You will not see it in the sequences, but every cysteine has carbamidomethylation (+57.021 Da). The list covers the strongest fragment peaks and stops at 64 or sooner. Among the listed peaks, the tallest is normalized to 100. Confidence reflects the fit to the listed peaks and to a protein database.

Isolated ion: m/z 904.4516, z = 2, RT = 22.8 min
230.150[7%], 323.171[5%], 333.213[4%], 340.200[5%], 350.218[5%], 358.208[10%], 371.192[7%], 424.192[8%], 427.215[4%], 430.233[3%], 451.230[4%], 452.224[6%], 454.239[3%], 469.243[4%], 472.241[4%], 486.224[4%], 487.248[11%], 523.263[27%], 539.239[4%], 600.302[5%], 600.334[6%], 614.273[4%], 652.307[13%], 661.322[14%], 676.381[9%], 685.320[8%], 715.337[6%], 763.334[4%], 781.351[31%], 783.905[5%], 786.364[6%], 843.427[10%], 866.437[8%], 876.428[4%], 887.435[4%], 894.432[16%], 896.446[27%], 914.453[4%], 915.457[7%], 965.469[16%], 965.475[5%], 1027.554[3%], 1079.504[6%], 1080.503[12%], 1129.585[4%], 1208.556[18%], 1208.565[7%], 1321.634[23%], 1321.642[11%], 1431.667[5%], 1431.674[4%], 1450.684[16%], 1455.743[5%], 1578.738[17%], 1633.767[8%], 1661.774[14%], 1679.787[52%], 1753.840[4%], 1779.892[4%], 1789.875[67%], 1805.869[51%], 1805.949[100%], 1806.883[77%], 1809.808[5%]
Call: HSQAVEELADQLEQT[Dehydrated]K [60%]; else none of these [40%]
Measured neutral mass: 1806.889 Da
Matched peaks: y2 at 230.150 | y3-H2O at 340.200 | y3 at 358.208 | internal-QLE at 371.192 | b4 at 424.192 | y4-H2O at 469.243 | y4 at 487.248 | b5 at 523.263 | y5 at 600.334 | b6 at 652.307 | b12++ at 661.322 | b7-H2O at 763.334 | b7 at 781.351 | y7 at 843.427 | a8 at 866.437 | b8-H2O at 876.428 | b8 at 894.432 | y8-H2O at 896.446 | y8 at 914.453 | b9 at 965.469 | y9 at 1027.554 | b10 at 1080.503 | b11 at 1208.556 | b12 at 1321.642 | b13 at 1450.684 | y13 at 1455.743 | b14 at 1578.738 | b15 at 1661.774

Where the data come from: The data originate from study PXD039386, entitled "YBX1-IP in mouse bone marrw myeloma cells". Sample from Mus musculus. Proteins interacting with YBX1 were immunoprecipitated from total lysate of mouse bone marrow myeloma cells using a YBX1 antibody and identified by mass spectrometry. Experimental condition: material: bone marrow myeloma cells; treatment: immunoprecipitation with anti-YBX1 antibody; extract: YBX1 immunoprecipitate, in-gel trypsin digest. Protease: trypsin. How were the spectra acquired? On Q Exactive HF, using CID.